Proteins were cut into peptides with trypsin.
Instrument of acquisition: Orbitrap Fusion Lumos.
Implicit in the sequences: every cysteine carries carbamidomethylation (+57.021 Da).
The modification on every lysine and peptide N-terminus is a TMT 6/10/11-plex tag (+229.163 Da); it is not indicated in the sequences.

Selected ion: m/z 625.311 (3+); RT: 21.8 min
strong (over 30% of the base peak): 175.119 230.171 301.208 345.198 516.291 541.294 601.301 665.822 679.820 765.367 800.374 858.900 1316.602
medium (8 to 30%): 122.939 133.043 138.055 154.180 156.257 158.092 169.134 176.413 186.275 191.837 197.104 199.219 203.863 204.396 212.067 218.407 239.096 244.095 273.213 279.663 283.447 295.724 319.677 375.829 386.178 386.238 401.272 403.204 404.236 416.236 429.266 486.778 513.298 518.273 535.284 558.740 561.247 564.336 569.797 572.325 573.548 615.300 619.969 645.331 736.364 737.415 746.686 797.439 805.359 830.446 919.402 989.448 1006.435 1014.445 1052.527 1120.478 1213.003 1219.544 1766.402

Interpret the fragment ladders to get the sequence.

Precursor: m/z 625.311; charge: 3+; neutral mass: 1872.911 Da.

y ladder (C-terminus first), start = water + proton (19.018):
y1 175.119: +156.101 = R
y3 403.204: +228.085 = a gap that may be M + P, or N + N (this step gives no order)
y4 516.291: +113.087 = L/I
y5 645.331: +129.040 = E
y6 805.359: +160.028 = C(+57.02)
y7 919.402: +114.043 = N
y8 1006.435: +87.033 = S
y9 1120.478: +114.043 = N
y10 1219.544: +99.066 = V
y11 1316.602: +97.058 = P
From the final y ion to the whole peptide (MH+): 557.32 = an unresolved gap

So far the sequence reads [557.32 Da]PVNSNCEL[228.085 Da]R, with masses in place of the unread parts. Each L may be isoleucine.

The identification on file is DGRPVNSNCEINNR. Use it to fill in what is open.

557.32 = (+229.16)-DGR (calculated 557.312)
228.085 = NN (calculated 228.086)
The peptide's calculated mass is 1872.906 Da.

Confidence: high, 99%
Assignments: y1+ = 175.119, y3+ = 403.204, y4+ = 516.291, y5+ = 645.331, y6+ = 805.359, y7+ = 919.402, y8+ = 1006.435, y9+ = 1120.478, y10+ = 1219.544, y11+ = 1316.602, y13++ = 765.367, b1+ = 345.198, b3++ = 279.663, b8++ = 535.284, b9++ = 615.300, b10++ = 679.820, b11++ = 736.364, y1-NH3+ = 158.092, y3-NH3+ = 386.178, b3-NH3+ = 541.294, b4-NH3++ = 319.677, b5-NH3+ = 737.415, b8-NH3+ = 1052.527, immonium C(cam) = 133.043, tag ion = 230.171